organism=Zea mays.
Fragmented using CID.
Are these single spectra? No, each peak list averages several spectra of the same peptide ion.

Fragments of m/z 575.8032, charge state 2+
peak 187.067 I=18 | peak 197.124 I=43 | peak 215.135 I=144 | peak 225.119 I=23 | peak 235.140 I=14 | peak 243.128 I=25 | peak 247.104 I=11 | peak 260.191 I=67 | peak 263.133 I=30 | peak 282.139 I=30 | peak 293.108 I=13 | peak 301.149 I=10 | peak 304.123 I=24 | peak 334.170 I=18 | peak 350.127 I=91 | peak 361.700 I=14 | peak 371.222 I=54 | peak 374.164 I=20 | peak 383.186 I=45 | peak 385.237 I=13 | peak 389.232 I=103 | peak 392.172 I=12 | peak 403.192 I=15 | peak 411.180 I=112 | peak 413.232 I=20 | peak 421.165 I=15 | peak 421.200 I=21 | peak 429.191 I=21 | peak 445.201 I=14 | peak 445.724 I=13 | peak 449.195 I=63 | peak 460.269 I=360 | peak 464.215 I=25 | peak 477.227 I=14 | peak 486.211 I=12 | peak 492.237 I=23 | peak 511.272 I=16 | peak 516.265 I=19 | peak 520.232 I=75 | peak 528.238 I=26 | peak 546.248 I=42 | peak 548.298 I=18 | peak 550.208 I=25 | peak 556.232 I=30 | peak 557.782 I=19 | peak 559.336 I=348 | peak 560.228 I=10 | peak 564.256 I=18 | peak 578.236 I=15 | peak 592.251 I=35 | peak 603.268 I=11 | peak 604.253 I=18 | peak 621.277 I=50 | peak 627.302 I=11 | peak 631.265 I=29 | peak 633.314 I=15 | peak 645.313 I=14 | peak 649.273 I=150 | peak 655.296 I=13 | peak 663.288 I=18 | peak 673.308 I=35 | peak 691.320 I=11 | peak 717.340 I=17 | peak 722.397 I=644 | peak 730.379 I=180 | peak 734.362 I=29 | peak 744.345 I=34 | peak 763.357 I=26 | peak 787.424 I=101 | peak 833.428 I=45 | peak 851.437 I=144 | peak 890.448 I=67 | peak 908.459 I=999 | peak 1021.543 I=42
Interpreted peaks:
y2	260.191
y3	389.232
y4	460.269
y5	559.336
y6	722.397
y6^2	361.700
y7	851.437
y8	908.459
y9	1021.543
y9^2	511.272
b2	243.128
b4	429.191
b5	592.251
b6	691.320
y3-H2O	371.222
y7-H2O	833.428
y8-H2O	890.448
y8-H2O^2	445.724
b2-H2O	225.119
b3-H2O	282.139
b4-H2O	411.180
b6-H2O	673.308
b7-H2O	744.345
a2	215.135
a5	564.256
int. GE	187.067
int. YV-CO	235.140
int. YV	263.133
int. EY	293.108
int. YVA	334.170
int. GEY	350.127
int. EYV-H2O	374.164
int. EYV	392.172
int. VAEI	413.232
int. GEYV	449.195
Likeliest peptide: EIGEYVAEIK [near certain]
Mods: none | Molecular formula: C52H83N11O18 | Matched intensity: 75% | Bond coverage: 8 of 9 | Residues whose order the peaks leave open: I9-K10